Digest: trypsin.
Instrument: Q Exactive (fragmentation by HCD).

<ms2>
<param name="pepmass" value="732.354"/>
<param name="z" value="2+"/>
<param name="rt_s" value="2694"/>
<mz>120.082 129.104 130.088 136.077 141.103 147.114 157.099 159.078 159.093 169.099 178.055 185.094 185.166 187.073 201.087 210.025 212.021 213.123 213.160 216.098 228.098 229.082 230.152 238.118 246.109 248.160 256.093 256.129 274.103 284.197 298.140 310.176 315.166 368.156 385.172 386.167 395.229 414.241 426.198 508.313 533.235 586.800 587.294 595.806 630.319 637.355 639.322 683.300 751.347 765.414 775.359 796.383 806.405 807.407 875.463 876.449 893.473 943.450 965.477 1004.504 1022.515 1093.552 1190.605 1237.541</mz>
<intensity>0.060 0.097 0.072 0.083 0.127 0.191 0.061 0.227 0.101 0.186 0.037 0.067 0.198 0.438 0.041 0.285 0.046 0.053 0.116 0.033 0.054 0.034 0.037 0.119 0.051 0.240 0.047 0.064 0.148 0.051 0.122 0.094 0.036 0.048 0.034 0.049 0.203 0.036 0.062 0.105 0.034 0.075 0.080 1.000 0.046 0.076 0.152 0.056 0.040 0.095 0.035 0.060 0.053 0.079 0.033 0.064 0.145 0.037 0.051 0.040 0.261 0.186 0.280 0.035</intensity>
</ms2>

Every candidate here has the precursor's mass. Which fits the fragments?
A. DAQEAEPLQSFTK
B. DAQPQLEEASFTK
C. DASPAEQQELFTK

Answer: C

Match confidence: 99%
Explained peaks: [(595.806, "y10(2+)"), (187.073, "b2"), (1190.605, "y10"), (1022.515, "y8"), (248.160, "y2"), (159.078, "a2"), (395.229, "y3"), (147.114, "y1"), (1093.552, "y9"), (169.099, "internal PA"), (639.322, "y11(2+)"), (274.103, "b3"), (893.473, "y7"), (141.103, "internal PA-CO"), (298.140, "internal PAE"), (238.118, "internal ASP-H2O"), (508.313, "y4"), (129.104, "y1-H2O"), (765.414, "y6"), (587.294, "y10-NH3(2+)"), (637.355, "y5"), (586.800, "y10-H2O(2+)"), (130.088, "y1-NH3"), (185.094, "internal SP"), (256.129, "internal ASP"), (876.449, "y7-NH3"), (426.198, "internal PAEQ"), (157.099, "internal SP-CO"), (120.082, "Imm-F"), (683.300, "internal PAEQQE"), (246.109, "a3"), (386.167, "internal EQQ"), (368.156, "internal EQQ-H2O"), (256.093, "b3-H2O"), (630.319, "y11-H2O(2+)"), (201.087, "internal AE"), (1004.504, "y8-H2O"), (230.152, "y2-H2O"), (385.172, "internal SPAE"), (875.463, "y7-H2O")]